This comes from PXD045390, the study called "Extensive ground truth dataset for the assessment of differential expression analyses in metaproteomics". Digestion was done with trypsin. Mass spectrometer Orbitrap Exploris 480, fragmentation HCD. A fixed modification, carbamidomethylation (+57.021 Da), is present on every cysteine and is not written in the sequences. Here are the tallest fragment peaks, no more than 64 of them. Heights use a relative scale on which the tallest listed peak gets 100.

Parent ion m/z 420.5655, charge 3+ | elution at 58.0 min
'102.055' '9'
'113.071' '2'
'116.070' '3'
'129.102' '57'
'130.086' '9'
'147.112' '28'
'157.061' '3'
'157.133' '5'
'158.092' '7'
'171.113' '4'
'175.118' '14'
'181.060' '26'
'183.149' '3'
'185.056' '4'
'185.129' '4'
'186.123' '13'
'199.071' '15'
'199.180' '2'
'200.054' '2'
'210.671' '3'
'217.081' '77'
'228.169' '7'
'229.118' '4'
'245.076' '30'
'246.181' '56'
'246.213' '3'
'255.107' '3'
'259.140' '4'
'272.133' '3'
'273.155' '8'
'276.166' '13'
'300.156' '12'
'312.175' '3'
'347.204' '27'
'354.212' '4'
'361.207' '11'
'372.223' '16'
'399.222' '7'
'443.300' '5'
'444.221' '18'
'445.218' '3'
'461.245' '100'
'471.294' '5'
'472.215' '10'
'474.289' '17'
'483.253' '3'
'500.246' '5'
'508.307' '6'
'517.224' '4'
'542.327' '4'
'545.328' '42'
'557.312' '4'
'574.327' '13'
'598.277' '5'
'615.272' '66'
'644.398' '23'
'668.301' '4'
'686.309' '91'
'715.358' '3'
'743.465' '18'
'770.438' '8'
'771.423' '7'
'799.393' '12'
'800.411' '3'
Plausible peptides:
* DESGKVVALDVK (firm, 99%)
Modified residues: none; Chemical formula: C54H94N14O20; Monoisotopic mass: 1258.6769 Da; Bond coverage: 8 of 11; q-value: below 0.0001; Organism: Rhizobium leguminosarum; Measured neutral mass: 1258.675 Da; Order not shown by the fragments: D1-E2, S3-K5
Identified fragments:
m/z 147.112: y_1
m/z 246.181: y_2
m/z 361.207: y_3
m/z 474.289: y_4
m/z 545.328: y_5
m/z 644.398: y_6
m/z 743.465: y_7
m/z 508.307: y_10^2
m/z 245.076: b_2
m/z 517.224: b_5
m/z 715.358: b_7
m/z 129.102: y_1-H2O
m/z 130.086: y_1-NH3
m/z 228.169: y_2-H2O
m/z 598.277: b_6-H2O
m/z 217.081: a_2
m/z 273.155: internal SGK
m/z 300.156: internal ALD
m/z 372.223: internal SGKV
m/z 399.222: internal VALD
m/z 102.055: immonium E
Probably mixed in: DRIDDALNATR/3 at m/z 420.55, with y_1 175.118, b_2 272.133, y_2 276.166, y_3 347.204, y_4 461.245, b_4 500.246, y_5 574.327, b_5 615.272, b_6 686.309, b_7 799.393